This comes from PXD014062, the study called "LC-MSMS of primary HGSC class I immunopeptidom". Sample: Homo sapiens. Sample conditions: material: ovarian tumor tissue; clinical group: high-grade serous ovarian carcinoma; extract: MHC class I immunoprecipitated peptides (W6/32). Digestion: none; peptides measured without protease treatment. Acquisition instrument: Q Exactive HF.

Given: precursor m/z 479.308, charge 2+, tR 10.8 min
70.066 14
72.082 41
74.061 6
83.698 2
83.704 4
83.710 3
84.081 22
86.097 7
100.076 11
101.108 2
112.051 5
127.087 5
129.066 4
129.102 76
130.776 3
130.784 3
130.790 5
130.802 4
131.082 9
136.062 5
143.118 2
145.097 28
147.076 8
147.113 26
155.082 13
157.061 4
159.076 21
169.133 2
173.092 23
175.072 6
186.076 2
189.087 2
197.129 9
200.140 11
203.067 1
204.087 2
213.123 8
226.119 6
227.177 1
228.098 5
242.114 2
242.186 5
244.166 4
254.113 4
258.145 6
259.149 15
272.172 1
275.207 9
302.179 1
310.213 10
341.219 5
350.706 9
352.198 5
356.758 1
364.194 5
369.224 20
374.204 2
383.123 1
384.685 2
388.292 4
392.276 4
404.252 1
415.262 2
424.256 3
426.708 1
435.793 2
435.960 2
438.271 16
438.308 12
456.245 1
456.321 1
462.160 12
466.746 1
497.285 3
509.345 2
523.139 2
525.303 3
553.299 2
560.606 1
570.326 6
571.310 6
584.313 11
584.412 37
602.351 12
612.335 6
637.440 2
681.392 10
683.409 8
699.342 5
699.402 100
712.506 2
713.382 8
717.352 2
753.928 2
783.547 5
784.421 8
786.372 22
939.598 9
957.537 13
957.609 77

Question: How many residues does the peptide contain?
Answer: 9 residues.

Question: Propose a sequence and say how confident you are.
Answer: SSAKPVIKK
ID confidence: 99%

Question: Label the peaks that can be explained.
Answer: 70.066 is P immonium | 72.082 is V immonium | 84.081 is K-NH3 immonium | 86.097 is L/I immonium | 101.108 is K immonium | 129.102 is y1-H2O+ | 147.076 is a2+ | 147.113 is y1+ | 157.061 is b2-H2O+ | 175.072 is b2+ | 228.098 is b3-H2O+ | 275.207 is y2+ | 310.213 is int(PVI) | 356.758 is y6++ | 374.204 is b4+ | 388.292 is y3+ | 392.276 is y7++ | 435.793 is y8++ | 438.308 is int(KPVI) | 553.299 is b6-NH3+ | 570.326 is b6+ | 584.412 is y5+ | 683.409 is b7+ | 712.506 is y6+ | 783.547 is y7+ | 957.609 is parent+
Probably mixed in: ATATSSPPPK [z=2] - 173.092 is b2+ | 244.166 is y2+ | 341.219 is y3+ | 438.271 is y4+ | 525.303 is y5+ | 612.335 is y6+ | 713.382 is y7+ | 784.421 is y8+